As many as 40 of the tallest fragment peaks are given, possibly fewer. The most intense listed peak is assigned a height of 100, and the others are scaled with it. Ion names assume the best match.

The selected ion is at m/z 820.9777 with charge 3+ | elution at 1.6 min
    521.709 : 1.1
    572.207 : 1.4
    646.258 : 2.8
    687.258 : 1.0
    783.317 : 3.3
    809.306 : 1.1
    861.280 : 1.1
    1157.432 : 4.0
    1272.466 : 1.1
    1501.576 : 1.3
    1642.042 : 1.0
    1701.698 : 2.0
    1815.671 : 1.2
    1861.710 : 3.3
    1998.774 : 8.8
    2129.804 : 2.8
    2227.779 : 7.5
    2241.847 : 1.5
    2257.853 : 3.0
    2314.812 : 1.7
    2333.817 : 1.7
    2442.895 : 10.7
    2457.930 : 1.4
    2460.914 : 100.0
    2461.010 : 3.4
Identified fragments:
646.258: y(5)+
783.317: y(6)+ +H
521.709: y(8)++ +C[+57.0215]V
1157.432: y(9)+ +D
1272.466: y(10)+ +D
687.258: y(11)++ +T
1501.576: y(12)+ +Q
1701.698: y(14)+ +TV
1861.710: y(15)+ +C[+57.0215]
1998.774: y(16)+ +H
2129.804: y(17)+ +M
861.280: b(7)+
1815.671: b(15)+
2227.779: b(18)+ +HC[+57.0215]D
2314.812: b(19)+ +S
2241.847: y(18)-NH3+
2460.914: precursor+
Assignment: SDEMHC[+57.0215]TVQTDDC[+57.0215]VHHC[+57.0215]DSK
Confidence: 0.99
Modifications: carbamidomethylation on C6, carbamidomethylation on C13 and carbamidomethylation on C17
Formula: C94H145N31O39S4
Theoretical neutral mass: 2459.9199 Da
Share of listed intensity explained: 86%
Bonds covered: 14 of 19
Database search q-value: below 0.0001
Source protein: Very low-density lipoprotein receptor-like (lrp13, A0A8C9ZWA4)
Residues: 99-118
Precursor neutral mass: 2459.911 Da
Residues the ladder does not order: S1-E3, C13-V14, H16-D18

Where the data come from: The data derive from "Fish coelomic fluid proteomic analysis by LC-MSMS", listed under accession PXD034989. Enzyme used for proteolysis: trypsin. Analysis was carried out on timsTOF Pro.